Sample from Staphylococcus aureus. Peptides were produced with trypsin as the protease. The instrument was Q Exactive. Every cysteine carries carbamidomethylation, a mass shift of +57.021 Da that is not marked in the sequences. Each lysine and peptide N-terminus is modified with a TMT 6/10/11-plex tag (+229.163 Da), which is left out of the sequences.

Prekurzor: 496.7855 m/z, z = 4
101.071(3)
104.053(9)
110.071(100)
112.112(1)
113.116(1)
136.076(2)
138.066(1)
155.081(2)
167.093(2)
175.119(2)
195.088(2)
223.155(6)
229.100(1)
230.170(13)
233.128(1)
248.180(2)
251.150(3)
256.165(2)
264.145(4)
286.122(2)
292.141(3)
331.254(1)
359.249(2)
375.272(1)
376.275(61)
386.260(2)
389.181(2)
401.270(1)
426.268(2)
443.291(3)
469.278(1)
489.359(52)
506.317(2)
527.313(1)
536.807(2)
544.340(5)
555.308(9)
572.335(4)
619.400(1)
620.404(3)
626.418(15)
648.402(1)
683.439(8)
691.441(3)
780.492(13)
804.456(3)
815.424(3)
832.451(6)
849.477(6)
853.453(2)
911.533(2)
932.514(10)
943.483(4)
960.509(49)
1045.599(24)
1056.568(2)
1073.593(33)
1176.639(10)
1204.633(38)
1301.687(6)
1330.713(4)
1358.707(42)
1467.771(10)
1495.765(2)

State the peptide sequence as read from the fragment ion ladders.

The precursor ion at m/z 496.7855 carries charge 4+, so its neutral mass is 1983.113 Da.

Stepping through the y ions from the C-terminus, beginning from water plus a proton (19.018):
y1 376.275: +357.257 = K(+229.16)
y2 489.359: +113.084 = L/I
y3 626.418: +137.059 = H
y4 683.439: +57.021 = G
y5 780.492: +97.053 = P
y6 911.533: +131.041 = M
Interval from the last y ion to the full peptide (MH+): 1072.59 = a gap, left open

b ions: N-terminus first, starting mass one proton (1.007):
b2 443.291: +442.284 = a gap that could be G + R, or N + V, after taking off the terminal +229.16
b3 572.335: +129.044 = E
b5 832.451: +260.116 = a gap that could be L/I + M(+15.99), or P + Y
b6 960.509: +128.058 = Q
b7 1073.593: +113.084 = L/I
b8 1204.633: +131.040 = M
b9 1301.687: +97.054 = P
b10 1358.707: +57.020 = G
b11 1495.765: +137.058 = H
MH+ less water exceeds the last b ion by 470.34, corresponding to a gap that could be K(+229.16) + L/I

These steps get as far as [442.284]E[260.116]QLMPGHLK, leaving the gaps open. Each L may be isoleucine.

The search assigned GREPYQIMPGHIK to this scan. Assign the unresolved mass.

[TMT6plex]-GR accounts for the 442.284 gap (calc. 442.286).
PY accounts for the 260.116 gap (calc. 260.116).
Its calculated mass is 1983.113 Da, and the precursor gives 1983.113.

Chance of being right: 99%
Annotated peaks: 110.071: immonium H; 376.275: y1; 489.359: y2; 960.509: b6; 1358.707: b10; 1204.633: b8; 1073.593: b7; 1045.599: a7; 626.418: y3; 780.492: y5; 230.170: tag ion; 932.514: a6; 1176.639: a8; 1467.771: a11; 555.308: b3-NH3; 104.053: immonium M; 683.439: y4; 832.451: b5; 1301.687: b9; 223.155: int(HI-CO); 849.477: y12++; 544.340: a3; 1330.713: a10; 943.483: b6-NH3; 572.335: b3; 292.141: int(PGH); 804.456: a5; 443.291: b2; 101.071: immonium Q; 815.424: b5-NH3; 251.150: int(HI); 286.122: int(MPG); 389.181: int(PYQ); 911.533: y6; 167.093: int(GH-CO); 155.081: int(PG); 136.076: immonium Y; 1495.765: b11; 1056.568: b7-NH3; 359.249: y1-NH3; 426.268: b2-NH3; 195.088: int(GH); 229.100: int(MP)